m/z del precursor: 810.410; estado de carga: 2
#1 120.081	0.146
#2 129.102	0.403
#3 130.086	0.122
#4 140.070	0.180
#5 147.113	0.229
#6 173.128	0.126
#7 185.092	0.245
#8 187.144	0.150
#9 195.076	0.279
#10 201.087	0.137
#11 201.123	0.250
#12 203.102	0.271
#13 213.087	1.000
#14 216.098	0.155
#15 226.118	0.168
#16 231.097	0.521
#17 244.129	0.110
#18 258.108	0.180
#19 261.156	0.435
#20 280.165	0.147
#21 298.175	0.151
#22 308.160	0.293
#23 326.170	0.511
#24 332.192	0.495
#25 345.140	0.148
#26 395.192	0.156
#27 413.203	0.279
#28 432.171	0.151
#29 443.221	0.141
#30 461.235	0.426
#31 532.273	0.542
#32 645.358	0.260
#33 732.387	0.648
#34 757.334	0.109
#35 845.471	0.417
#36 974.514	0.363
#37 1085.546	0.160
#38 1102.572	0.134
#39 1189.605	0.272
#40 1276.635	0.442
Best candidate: ETISSQELSLAEANK (0.99)
Modifications: none
Formula: C67H114N18O28
Theoretical neutral mass: 1618.8050 Da
Cleavages seen: 13 of 14
Order not fixed by the main ion series: E1-T2
Identified fragments:
#1 120.081	0.146 "?"
#2 129.102	0.403 "y1-H2O"
#3 130.086	0.122 "y1-NH3"
#4 140.070	0.180 "?"
#5 147.113	0.229 "y1"
#6 173.128	0.126 "int IS-CO"
#7 185.092	0.245 "?"
#8 187.144	0.150 "?"
#9 195.076	0.279 "?"
#10 201.087	0.137 "int AE"
#11 201.123	0.250 "int IS"
#12 203.102	0.271 "a2"
#13 213.087	1.000 "b2-H2O"
#14 216.098	0.155 "int SQ"
#15 226.118	0.168 "?"
#16 231.097	0.521 "b2"
#17 244.129	0.110 "y2-NH3"
#18 258.108	0.180 "int QE"
#19 261.156	0.435 "y2"
#20 280.165	0.147 "?"
#21 298.175	0.151 "?"
#22 308.160	0.293 "?"
#23 326.170	0.511 "b3-H2O"
#24 332.192	0.495 "y3"
#25 345.140	0.148 "int SQE"
#26 395.192	0.156 "?"
#27 413.203	0.279 "b4-H2O"
#28 432.171	0.151 "int SSQE"
#29 443.221	0.141 "y4-H2O"
#30 461.235	0.426 "y4"
#31 532.273	0.542 "y5"
#32 645.358	0.260 "y6"
#33 732.387	0.648 "y7"
#34 757.334	0.109 "b7-H2O"
#35 845.471	0.417 "y8"
#36 974.514	0.363 "y9"
#37 1085.546	0.160 "y10-NH3"
#38 1102.572	0.134 "y10"
#39 1189.605	0.272 "y11"
#40 1276.635	0.442 "y12"

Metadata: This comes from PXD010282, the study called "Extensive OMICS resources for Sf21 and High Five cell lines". Species in the dataset: Spodoptera frugiperda and Trichoplusia ni. Sample details: strain: Sf21; material: cells; extract: tryptic peptides, high pH reversed-phase prefractionated; method: MaxQuant Andromeda peak list, HCD FTMS. Proteolysis: trypsin. Fragment peaks have been charge-reduced to 1+ wherever their charge could be determined.